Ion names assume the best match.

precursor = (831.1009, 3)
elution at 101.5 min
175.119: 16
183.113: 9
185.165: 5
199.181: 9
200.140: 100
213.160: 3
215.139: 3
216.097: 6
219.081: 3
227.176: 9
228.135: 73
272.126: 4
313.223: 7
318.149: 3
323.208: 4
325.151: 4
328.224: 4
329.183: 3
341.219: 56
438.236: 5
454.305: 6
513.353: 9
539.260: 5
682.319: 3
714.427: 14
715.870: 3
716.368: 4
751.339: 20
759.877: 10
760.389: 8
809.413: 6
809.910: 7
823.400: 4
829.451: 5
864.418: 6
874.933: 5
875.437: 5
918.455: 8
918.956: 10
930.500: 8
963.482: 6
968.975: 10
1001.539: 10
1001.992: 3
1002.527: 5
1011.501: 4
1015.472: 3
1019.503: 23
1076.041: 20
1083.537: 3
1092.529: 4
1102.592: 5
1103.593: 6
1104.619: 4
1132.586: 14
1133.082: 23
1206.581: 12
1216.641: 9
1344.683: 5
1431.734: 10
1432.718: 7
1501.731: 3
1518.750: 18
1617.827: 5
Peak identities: 200.140 = a2; 228.135 = b2; 341.219 = b3; 1133.082 = y21(2+)+i; 1019.503 = y19(2+); 1076.041 = y20(2+); 1518.750 = y14; 175.119 = y1; 714.427 = y6; 1132.586 = y21(2+); 1431.734 = y13; 918.956 = y17(2+)+i; 759.877 = y14(2+); 968.975 = y18(2+); 1001.539 = y9; 513.353 = y4; 1216.641 = y11; 199.181 = internal IL-CO; 227.176 = internal IL; 930.500 = y8; 918.455 = y17(2+); 313.223 = a3; 809.910 = y15(2+)+i; 454.305 = b4; 1103.593 = y10+i; 216.097 = internal SQ; 809.413 = y15(2+); 1617.827 = y15; 875.437 = y16(2+)+i; 829.451 = y7; 1344.683 = y12; 1102.592 = y10; 874.933 = y16(2+); 716.368 = y13(2+); 328.224 = internal LIT; 323.208 = b3-H2O; 1501.731 = y14-NH3; 219.081 = internal SM; 215.139 = internal IT; 318.149 = internal SMV
Top hit: NILITTSMVSSQNTATDSNPLKR
Confidence: near certain, 99%
PTMs: none; Elemental formula: C103H179N31O38S; Precursor error: +2.4 ppm; Bonds covered: 18 of 22; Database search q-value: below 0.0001; From protein: Transcription initiation factor TFIID subunit 9B (Taf9b, Q6NZA9); Species: Mus musculus; Observed mass: 2490.281 Da; Residues whose order the peaks leave open: N1-I2, S18-N19, P20-K22

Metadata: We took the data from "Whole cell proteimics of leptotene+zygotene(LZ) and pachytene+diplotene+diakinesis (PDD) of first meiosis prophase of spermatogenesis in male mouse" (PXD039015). Sample source (organism): Mus musculus. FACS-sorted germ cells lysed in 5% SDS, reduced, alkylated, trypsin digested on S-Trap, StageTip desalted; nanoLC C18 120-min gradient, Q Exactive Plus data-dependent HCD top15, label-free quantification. Protease: trypsin. Spectra were recorded on Q Exactive Plus using HCD fragmentation.